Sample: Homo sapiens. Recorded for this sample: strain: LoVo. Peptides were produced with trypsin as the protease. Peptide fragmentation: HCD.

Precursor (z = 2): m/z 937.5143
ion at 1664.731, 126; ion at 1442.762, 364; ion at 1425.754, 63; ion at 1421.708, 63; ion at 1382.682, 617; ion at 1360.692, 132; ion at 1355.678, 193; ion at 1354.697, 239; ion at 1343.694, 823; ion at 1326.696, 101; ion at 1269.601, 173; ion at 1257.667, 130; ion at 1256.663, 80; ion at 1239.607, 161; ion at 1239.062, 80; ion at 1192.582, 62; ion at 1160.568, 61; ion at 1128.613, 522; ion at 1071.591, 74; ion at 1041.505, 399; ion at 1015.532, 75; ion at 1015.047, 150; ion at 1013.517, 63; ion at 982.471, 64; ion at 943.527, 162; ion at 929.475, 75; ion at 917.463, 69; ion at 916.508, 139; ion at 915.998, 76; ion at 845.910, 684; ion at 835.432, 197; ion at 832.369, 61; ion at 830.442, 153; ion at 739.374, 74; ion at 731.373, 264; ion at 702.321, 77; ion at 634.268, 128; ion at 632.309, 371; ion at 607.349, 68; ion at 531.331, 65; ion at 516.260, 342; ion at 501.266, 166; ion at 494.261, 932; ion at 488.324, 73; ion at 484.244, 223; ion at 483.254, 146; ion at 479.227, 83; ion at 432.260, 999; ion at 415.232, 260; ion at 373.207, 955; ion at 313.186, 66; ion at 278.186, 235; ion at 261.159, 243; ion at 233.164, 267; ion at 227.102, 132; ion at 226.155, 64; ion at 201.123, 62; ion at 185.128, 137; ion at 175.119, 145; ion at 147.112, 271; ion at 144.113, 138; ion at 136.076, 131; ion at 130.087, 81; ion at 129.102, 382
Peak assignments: 147.112 [y(1) +K] | 373.207 [y(3) +PE] | 501.266 [y(4) +Q] | 632.309 [y(5) +M] | 731.373 [y(6) +V] | 830.442 [y(7) +V] | 943.527 [y(8) +L] | 1071.591 [y(9) +Q] | 1128.613 [y(10) +G] | 1256.663 [y(11) +Q] | 1343.694 [y(12) +S] | 1442.762 [y(13) +V] | 432.260 [b(3) +[Carbamyl]-FLK] | 531.331 [b(4) +V] | 129.102 [y(1)-H2O] | 130.087 [y(1)-NH3] | 483.254 [y(4)-H2O] | 484.244 [y(4)-NH3] | 415.232 [b(3)-NH3] | 227.102 [int PE]
Match: [Carbamyl]-FLKVSQGQLVVMQPEK
Confidence: fair, 75%
Other contenders: FLK[Carbamyl]VSQGQLVVMQPEK [speculative, 25%]
From protein: Protein disulfide-isomerase A4 (PDIA4, P13667)
Location: 347-362
Precursor neutral mass: 1873.014 Da